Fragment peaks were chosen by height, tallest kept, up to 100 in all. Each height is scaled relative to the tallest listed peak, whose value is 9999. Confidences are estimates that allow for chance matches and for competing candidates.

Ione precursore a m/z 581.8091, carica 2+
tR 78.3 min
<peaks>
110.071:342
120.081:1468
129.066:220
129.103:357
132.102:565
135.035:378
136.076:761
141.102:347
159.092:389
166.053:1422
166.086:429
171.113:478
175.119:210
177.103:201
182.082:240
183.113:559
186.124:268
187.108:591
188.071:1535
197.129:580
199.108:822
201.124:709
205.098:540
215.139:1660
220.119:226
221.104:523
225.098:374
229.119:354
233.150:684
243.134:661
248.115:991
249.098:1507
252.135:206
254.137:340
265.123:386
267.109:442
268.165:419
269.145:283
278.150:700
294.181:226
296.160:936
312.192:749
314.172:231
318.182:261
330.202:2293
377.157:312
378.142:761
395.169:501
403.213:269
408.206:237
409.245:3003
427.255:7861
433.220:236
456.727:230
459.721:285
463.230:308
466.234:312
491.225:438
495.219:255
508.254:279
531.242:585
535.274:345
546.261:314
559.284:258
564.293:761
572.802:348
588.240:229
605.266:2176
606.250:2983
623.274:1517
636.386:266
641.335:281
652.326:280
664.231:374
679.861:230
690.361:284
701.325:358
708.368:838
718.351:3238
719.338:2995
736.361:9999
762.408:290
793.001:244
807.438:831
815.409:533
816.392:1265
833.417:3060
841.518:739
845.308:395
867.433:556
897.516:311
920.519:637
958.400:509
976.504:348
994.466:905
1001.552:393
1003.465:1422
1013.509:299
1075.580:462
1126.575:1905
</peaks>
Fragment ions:
mz,ion
132.102,y1 +I
233.150,y2 +T
330.202,y3 +P
427.255,y4 +P
395.169,b3 +QHE
508.254,b4 +I
623.274,b5 +D
736.361,b6 +L
833.417,b7 +P
215.139,y2-H2O
312.192,y3-H2O
409.245,y4-H2O
248.115,b2-H2O
249.098,b2-NH3
377.157,b3-H2O
378.142,b3-NH3
491.225,b4-NH3
605.266,b5-H2O
606.250,b5-NH3
718.351,b6-H2O
719.338,b6-NH3
815.409,b7-H2O
816.392,b7-NH3
408.206,b7-H2O(2+)
1013.509,b9-H2O
708.368,a6
572.802,p-H2O(2+)
171.113,int(PT-CO)
199.108,int(PT)
201.124,int(ID-CO)
229.119,int(ID)
243.134,int(EI)
267.109,int(HE)
278.150,int(PPT-H2O)
296.160,int(PPT)
495.219,int(HEID)
110.071,imm(H)
Possible peptides:
* QHEIDLPPTI (prob. 99%)
PTMs: none
Monoisotopic mass: 1161.6030 Da
Explained intensity: 65%
Bonds covered: 7 of 9
Residues whose order the peaks leave open: Q1-E3

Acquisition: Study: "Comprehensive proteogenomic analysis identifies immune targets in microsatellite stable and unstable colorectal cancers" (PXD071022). Species: Homo sapiens. Recorded for this sample: material: primary tumor tissue (colon); clinical group: colorectal adenocarcinoma; extract: HLA class I peptides (W6/32 immunoprecipitation). No protease digestion was performed before the peptides were measured. For these measurements the instrument was Orbitrap Ascend.